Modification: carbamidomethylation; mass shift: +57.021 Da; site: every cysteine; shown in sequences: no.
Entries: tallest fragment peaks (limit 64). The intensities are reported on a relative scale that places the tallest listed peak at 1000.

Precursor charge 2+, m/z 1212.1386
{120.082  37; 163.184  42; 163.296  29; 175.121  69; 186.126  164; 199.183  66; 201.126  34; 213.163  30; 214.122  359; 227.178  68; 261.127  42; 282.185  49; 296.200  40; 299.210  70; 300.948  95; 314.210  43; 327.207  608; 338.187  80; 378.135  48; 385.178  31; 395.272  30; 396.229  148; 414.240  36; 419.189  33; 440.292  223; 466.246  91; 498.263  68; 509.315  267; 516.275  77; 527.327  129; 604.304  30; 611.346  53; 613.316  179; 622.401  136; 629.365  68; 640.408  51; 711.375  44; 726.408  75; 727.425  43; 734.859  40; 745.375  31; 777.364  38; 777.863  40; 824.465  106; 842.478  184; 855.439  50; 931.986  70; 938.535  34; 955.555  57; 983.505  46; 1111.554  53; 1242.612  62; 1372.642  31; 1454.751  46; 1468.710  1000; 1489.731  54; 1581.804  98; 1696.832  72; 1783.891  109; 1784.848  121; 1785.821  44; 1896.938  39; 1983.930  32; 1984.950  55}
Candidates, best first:
#1 NVLLSLSDIPEMQQEIFQYR - 99%
Modifications: none | Theoretical neutral mass: 2422.2202 Da | Precursor error: +17.5 ppm | Cleavages seen: 17 of 19 | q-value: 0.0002 | Source protein: Putative gluconeogenesis factor (RAK27_08760, A0AAW9K2P0) | Position in protein: 65-84 | Observed mass: 2422.263 Da | Order taken from the database: N1-V2, P10-E11
Marked peaks: {"1468.71": "y11", "327.21": "b3", "214.12": "b2", "509.32": "b5-H2O", "440.29": "b4", "842.48": "b8", "613.32": "y4", "186.13": "a2", "622.40": "b6-H2O", "527.33": "b5", "824.47": "b8-H2O", "1581.80": "y12", "466.25": "y3", "338.19": "y2", "726.41": "y5", "1696.83": "y13", "299.21": "a3", "175.12": "y1", "227.18": "int. LL", "199.18": "int. LL-CO", "1242.61": "y9", "955.56": "b9", "1111.55": "y8", "640.41": "b6", "855.44": "y6", "983.51": "y7", "314.21": "int. LLS", "734.86": "y11²⁺", "296.20": "int. LLS-H2O", "1896.94": "y15", "120.08": "imm. F", "938.54": "b9-NH3", "201.13": "int. LS", "213.16": "int. VL"}

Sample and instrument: Sample conditions: material: bacterial cells; medium: meat simulation medium; time: exponential growth phase. For digestion, trypsin was used. Run on Q Exactive HF-X, fragmented with HCD.